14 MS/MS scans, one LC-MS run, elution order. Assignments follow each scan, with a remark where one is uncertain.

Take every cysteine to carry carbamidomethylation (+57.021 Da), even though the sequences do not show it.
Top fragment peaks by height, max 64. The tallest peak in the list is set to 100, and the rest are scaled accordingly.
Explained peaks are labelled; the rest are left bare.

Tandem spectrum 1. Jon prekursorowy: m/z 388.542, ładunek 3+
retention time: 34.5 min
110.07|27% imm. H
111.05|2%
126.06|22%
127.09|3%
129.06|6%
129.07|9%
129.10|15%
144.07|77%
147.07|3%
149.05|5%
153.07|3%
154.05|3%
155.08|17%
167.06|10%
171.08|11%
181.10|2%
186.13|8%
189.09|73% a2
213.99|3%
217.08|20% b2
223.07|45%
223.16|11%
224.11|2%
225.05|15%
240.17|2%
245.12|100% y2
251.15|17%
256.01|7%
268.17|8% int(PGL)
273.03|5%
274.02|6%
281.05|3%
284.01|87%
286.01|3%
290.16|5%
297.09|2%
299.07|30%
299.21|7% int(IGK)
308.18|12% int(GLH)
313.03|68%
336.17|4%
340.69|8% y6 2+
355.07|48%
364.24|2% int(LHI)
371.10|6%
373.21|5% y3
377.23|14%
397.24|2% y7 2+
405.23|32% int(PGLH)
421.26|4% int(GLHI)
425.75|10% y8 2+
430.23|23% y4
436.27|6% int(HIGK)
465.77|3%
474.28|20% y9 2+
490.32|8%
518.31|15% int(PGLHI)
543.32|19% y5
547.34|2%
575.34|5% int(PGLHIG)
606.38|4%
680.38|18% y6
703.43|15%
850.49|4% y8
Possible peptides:
  DTPGLHIGKPE: very strong
Intensity explained: 41%; Bonds covered: 8 of 10; Residues whose order the peaks leave open: D1-T2, P10-E11

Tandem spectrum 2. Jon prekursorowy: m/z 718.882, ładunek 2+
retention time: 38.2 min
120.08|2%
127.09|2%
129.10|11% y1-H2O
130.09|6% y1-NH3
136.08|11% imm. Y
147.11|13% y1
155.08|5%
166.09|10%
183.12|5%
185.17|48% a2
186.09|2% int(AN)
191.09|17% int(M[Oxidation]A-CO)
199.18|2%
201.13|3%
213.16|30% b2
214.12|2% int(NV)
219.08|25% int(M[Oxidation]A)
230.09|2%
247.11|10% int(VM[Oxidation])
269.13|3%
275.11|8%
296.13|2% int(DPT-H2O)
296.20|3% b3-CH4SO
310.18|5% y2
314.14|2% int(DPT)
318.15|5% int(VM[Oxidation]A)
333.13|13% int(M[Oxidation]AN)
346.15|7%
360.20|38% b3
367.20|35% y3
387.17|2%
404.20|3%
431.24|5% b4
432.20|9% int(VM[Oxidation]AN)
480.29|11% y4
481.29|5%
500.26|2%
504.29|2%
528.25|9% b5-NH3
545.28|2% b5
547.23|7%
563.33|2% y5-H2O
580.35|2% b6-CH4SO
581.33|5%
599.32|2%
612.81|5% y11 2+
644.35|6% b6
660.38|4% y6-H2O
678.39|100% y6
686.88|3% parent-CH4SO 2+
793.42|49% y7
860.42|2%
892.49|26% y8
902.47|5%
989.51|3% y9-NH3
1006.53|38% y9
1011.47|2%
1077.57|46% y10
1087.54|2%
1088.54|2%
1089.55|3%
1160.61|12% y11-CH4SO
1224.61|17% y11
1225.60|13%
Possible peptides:
  LVM[Oxidation]ANVDPTIGYK: very strong
Intensity explained: 86%; Bonds covered: 10 of 12; Residues whose order the peaks leave open: L1-V2, P8-T9

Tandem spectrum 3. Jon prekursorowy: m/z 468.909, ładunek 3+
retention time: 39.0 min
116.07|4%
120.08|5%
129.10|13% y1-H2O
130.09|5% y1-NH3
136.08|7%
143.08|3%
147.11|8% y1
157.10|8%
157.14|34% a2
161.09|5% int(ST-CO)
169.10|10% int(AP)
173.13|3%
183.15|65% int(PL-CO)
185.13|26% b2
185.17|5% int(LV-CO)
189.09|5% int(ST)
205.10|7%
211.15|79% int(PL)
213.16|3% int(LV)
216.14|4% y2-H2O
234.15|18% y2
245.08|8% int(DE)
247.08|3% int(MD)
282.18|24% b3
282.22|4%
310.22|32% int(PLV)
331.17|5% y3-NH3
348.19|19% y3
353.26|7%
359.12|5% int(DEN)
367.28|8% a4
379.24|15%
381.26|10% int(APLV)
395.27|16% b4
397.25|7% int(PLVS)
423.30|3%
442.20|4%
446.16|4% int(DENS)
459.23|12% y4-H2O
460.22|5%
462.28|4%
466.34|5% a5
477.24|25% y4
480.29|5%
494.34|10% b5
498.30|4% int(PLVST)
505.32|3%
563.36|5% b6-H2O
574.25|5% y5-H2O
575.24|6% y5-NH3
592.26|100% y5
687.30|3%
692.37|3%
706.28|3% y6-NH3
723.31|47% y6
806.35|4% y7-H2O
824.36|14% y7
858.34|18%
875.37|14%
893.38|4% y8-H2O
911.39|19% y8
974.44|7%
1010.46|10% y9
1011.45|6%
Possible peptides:
  IAPLVSTMDENSK: very strong
Intensity explained: 83%; Bonds covered: 11 of 12; Residues whose order the peaks leave open: I1-A2

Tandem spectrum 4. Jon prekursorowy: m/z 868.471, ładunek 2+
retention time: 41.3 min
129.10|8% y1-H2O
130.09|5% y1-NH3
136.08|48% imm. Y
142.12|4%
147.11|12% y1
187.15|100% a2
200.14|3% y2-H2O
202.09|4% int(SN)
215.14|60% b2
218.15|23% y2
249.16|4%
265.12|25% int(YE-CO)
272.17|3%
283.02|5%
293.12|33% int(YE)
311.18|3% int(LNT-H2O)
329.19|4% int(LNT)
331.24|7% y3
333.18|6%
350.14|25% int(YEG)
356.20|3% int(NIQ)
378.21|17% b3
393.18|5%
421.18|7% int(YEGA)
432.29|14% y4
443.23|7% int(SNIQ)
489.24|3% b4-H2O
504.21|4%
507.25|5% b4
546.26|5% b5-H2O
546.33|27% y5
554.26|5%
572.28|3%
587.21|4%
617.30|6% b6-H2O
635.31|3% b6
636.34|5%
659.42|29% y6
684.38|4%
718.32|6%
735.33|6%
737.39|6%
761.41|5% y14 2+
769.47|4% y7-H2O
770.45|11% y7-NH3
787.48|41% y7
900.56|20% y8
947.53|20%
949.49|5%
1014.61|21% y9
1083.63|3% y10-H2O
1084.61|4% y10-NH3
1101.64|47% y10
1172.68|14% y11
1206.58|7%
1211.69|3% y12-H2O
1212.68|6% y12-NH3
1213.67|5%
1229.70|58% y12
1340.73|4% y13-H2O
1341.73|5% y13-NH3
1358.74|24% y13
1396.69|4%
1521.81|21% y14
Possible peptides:
  TIYEGASNIQLNTIAK: very strong
Intensity explained: 88%; Bonds covered: 14 of 15; Residues whose order the peaks leave open: T1-I2

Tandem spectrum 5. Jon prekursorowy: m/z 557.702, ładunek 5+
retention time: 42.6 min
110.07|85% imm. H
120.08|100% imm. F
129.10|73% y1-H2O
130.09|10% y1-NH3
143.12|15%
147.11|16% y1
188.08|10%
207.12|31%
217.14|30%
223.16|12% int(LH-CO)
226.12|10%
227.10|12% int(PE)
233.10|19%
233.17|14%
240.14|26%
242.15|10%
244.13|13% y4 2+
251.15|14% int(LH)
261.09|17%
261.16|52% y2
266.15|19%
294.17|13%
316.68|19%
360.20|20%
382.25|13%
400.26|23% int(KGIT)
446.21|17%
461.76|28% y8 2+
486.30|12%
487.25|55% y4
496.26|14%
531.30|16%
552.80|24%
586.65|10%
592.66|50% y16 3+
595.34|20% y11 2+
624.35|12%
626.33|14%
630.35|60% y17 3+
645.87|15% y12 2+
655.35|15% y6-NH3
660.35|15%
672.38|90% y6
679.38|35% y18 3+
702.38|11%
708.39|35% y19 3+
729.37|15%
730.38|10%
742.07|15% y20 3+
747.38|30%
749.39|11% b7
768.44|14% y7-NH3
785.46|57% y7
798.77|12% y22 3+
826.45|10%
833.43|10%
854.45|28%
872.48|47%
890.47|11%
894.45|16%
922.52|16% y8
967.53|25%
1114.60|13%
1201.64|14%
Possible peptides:
  [Acetyl]-GYKGITSFLVDRDTPGLHIGKPENK: very strong
Intensity explained: 59%; Bonds covered: 14 of 24; Residues whose order the peaks leave open: G1-K3, G4-I5, V10-D13, P15-L17, G20-K21, P22-E23

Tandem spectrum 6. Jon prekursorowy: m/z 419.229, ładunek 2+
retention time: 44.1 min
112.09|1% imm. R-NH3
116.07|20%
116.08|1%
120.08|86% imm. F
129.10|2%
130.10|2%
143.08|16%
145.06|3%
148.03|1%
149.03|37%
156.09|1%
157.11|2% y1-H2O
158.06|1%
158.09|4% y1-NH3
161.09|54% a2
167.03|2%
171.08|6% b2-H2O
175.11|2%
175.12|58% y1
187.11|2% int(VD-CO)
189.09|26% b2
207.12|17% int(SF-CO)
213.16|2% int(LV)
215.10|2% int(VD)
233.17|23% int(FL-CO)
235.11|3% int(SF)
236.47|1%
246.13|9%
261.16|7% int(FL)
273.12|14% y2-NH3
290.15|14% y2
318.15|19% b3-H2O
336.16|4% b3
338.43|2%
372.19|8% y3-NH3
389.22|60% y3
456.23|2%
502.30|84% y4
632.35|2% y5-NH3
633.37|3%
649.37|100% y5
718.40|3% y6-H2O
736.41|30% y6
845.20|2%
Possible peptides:
  TSFLVDR: very strong
Intensity explained: 85%; Bonds covered: 6 of 6; Residues whose order the peaks leave open: none

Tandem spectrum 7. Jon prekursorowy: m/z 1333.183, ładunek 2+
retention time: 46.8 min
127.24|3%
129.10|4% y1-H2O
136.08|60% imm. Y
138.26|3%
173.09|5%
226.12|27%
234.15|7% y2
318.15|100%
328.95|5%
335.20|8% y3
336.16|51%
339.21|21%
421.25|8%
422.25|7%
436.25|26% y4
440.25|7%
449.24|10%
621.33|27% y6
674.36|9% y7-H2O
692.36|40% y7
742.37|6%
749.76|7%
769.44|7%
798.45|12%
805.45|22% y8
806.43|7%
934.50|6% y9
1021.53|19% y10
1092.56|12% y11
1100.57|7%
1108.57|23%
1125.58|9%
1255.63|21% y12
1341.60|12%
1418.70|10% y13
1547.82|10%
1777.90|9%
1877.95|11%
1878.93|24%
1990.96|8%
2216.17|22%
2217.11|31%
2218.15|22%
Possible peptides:
  KPFIKEASM[Oxidation]AKYYASEIAGQTTSK: strong
Intensity explained: 37%; Bonds covered: 11 of 23; Residues whose order the peaks leave open: K1-K11, G19-Q20, S23-K24

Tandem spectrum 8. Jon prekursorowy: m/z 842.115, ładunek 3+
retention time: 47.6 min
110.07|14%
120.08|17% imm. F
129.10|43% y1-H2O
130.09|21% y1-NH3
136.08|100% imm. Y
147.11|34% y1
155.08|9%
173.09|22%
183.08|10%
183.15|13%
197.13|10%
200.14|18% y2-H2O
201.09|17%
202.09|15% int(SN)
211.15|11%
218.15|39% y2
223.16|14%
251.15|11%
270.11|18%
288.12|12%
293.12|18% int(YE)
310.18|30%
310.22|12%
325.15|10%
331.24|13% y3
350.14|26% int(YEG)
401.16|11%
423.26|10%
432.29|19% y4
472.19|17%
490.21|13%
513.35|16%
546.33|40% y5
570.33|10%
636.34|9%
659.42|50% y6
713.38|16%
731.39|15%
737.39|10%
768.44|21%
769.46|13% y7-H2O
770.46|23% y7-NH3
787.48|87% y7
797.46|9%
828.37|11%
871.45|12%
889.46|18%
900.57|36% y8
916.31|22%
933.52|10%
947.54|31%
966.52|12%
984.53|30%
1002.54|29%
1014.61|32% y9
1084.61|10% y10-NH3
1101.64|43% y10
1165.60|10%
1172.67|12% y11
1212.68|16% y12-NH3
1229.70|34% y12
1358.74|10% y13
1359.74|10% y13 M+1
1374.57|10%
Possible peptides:
  FRDAKIGTIYEGASNIQLNTIAK as its M+1 isotope: moderate
  FR[Deamidated]DAKIGTIYEGASNIQLNTIAK: very weak

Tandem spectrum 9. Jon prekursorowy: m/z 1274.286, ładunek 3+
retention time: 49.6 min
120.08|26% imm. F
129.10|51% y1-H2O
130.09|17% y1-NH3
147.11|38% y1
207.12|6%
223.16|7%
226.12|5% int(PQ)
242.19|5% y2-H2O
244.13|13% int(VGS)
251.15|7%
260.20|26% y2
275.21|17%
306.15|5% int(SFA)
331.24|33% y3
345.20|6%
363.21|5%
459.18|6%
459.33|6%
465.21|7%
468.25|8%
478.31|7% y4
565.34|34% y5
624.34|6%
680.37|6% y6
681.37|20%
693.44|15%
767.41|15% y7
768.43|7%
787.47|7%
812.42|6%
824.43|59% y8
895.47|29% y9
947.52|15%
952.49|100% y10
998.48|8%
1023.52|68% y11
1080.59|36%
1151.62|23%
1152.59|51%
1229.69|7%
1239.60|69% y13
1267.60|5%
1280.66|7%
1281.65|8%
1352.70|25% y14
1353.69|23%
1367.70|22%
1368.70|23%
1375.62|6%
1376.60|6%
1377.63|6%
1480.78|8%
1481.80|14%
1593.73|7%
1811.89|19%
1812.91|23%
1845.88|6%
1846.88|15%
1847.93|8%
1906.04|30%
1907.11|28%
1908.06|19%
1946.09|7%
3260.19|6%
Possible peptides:
  GTEEQKATYLPQLTTEKVGSFCLSEAGAGSDSFALK: strong
Intensity explained: 52%; Bonds covered: 13 of 35; Residues whose order the peaks leave open: G1-C22, S24-E25

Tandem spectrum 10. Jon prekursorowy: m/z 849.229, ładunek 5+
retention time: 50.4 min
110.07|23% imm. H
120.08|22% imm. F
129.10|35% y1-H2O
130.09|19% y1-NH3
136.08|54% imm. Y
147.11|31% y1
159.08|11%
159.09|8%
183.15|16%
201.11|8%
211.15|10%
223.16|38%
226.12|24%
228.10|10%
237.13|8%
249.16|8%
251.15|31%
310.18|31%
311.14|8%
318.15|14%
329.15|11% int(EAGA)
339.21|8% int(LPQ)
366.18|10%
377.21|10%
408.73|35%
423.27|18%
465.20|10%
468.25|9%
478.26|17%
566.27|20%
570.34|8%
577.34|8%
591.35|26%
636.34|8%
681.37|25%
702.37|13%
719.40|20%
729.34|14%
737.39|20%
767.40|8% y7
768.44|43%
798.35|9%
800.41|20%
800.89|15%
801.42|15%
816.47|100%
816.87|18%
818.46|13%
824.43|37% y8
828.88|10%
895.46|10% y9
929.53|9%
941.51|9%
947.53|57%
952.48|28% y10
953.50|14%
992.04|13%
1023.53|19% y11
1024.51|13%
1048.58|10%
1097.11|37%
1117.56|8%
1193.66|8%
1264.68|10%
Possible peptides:
  RKHGTEEQKATYLPQLTTEKVGSFCLSEAGAGSDSFALK: weak

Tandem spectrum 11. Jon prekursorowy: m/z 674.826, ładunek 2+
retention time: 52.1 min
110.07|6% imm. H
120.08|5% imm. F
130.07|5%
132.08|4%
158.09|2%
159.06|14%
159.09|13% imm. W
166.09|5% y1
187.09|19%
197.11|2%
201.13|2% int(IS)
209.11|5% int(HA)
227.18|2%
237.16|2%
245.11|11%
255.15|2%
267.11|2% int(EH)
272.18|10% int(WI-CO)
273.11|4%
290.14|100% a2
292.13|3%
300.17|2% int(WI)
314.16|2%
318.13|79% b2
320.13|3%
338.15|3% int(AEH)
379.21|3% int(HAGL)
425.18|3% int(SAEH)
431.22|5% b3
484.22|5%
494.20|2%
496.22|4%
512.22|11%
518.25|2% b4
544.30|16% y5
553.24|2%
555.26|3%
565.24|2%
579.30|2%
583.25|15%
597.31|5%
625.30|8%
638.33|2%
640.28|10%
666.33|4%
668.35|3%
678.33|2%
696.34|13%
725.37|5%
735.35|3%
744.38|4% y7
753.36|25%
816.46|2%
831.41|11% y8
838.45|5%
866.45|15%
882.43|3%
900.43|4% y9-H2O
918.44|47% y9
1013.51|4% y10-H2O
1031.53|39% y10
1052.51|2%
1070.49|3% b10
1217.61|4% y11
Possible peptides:
  MWISSAEHAGLF: very strong
Intensity explained: 63%; Bonds covered: 8 of 11; Residues whose order the peaks leave open: A6-E7, H8-G10

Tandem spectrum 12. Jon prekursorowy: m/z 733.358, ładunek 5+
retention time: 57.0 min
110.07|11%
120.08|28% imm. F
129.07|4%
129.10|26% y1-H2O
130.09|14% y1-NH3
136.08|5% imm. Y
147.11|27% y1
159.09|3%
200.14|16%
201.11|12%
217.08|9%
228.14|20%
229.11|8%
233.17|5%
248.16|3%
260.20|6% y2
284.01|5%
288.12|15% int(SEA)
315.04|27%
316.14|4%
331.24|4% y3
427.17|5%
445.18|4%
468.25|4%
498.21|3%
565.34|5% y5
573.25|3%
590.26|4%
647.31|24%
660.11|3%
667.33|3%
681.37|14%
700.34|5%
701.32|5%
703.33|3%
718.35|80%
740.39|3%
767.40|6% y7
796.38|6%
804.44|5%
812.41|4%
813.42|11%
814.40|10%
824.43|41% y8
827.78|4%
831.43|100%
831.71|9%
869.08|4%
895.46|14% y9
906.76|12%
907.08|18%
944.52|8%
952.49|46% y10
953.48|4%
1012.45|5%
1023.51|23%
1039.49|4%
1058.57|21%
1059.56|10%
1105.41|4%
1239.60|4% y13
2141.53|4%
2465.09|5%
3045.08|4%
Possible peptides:
  EEQKATYLPQLTTEKVGSFCLSEAGAGSDSFALK: strong
Intensity explained: 30%; Bonds covered: 9 of 33; Residues whose order the peaks leave open: E1-L21, S22-A24, S28-D29, S30-F31

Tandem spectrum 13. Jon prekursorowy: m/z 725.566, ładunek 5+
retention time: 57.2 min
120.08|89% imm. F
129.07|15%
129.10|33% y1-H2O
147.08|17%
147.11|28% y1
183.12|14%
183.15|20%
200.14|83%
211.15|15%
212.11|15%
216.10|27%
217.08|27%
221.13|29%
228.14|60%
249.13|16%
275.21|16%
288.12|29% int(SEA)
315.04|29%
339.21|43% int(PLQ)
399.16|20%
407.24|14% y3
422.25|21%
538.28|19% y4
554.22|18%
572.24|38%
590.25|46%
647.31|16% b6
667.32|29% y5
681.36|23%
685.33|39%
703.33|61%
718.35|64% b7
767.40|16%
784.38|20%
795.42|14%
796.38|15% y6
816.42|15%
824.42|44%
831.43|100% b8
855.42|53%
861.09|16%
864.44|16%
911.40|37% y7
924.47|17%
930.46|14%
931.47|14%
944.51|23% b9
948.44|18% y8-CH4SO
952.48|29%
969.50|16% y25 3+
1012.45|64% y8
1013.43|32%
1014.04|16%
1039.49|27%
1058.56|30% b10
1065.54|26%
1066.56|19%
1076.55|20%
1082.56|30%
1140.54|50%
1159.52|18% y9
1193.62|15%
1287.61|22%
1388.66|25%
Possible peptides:
  KSSQSEALLNITNNGIHFAPLQTFTDEEMM[Oxidation]IK: moderate
  KSSQSEALLNITNNGIHFAPLQTFTDEEM[Oxidation]MIK: very weak

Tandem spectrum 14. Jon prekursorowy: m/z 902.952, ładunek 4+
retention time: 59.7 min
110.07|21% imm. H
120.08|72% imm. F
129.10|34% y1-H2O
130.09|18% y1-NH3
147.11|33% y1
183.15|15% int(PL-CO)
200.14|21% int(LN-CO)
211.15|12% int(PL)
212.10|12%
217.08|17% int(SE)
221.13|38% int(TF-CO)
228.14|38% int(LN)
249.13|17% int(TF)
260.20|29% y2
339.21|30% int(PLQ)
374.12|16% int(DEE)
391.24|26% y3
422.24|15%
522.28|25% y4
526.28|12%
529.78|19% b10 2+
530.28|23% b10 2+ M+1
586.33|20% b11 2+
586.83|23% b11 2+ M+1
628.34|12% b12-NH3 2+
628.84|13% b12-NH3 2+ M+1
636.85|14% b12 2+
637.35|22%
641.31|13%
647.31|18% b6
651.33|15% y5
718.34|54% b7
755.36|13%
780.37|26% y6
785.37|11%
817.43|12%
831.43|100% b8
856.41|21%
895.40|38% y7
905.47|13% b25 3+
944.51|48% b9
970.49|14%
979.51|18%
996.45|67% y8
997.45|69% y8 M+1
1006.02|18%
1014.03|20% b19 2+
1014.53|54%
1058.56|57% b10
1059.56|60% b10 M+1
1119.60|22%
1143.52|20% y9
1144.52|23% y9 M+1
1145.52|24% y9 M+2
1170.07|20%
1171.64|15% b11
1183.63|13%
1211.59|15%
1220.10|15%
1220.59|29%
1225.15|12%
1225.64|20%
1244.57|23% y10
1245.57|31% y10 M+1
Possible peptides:
  KSSQSEALLNITNN[Deamidated]GIHFAPLQTFTDEEMMIK: strong
  KSSQSEALLNITN[Deamidated]NGIHFAPLQTFTDEEMMIK: very weak
Intensity explained: 77%; Bonds covered: 18 of 31; Residues whose order the peaks leave open: K1-E6, N13-A19, P20-Q22

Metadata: Species of origin: Homo sapiens. The data were collected using HCD fragmentation.